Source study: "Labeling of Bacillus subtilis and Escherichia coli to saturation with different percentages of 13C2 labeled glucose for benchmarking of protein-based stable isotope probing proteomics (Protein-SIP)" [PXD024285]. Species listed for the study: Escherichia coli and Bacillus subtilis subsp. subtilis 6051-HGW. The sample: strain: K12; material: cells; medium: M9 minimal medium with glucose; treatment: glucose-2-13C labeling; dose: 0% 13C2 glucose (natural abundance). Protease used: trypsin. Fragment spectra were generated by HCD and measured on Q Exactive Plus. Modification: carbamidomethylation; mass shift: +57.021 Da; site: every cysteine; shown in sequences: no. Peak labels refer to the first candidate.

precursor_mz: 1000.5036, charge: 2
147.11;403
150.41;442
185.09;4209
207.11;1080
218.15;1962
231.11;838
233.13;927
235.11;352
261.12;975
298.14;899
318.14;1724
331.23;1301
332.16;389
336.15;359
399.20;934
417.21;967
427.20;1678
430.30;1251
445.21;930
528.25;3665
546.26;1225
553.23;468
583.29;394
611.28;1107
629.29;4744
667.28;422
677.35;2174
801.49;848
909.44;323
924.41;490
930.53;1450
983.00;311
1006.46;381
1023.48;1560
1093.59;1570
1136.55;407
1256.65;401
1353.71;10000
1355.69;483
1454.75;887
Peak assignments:
ion	m/z
y1 +K	147.11
y2 +A	218.15
y3 +I	331.23
y4 +V	430.30
y8	801.49
y9 +E	930.53
y10 +Y	1093.59
y11 +Y	1256.65
y12 +P	1353.71
y12(2+)	677.35
y13 +T	1454.75
b3 +[-17.0265]-QVS	298.14
b4 +F	445.21
b5 +T	546.26
b4-H2O	427.20
b5-H2O	528.25
b6-H2O	629.29
a4	417.21
internal SF-CO	207.11
internal PY-CO	233.13
internal SF	235.11
internal PY	261.12
internal SFT-H2O	318.14
internal SFT	336.15
internal PYYE	553.23
Rank 1: [-17.0265]-QVSFTTPYYENSAVVIAK
Certainty: 99%
Modifications: cyclisation to pyroglutamate on the N-terminus
Molecular formula: C93H138N20O29
Monoisotopic mass: 1998.9939 Da
Intensity explained: 77%
Bonds covered: 12 of 17
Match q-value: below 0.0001
Taxon: Escherichia coli
Observed mass: 1998.993 Da
Residues the ladder does not order: Q1-S3, N11-V14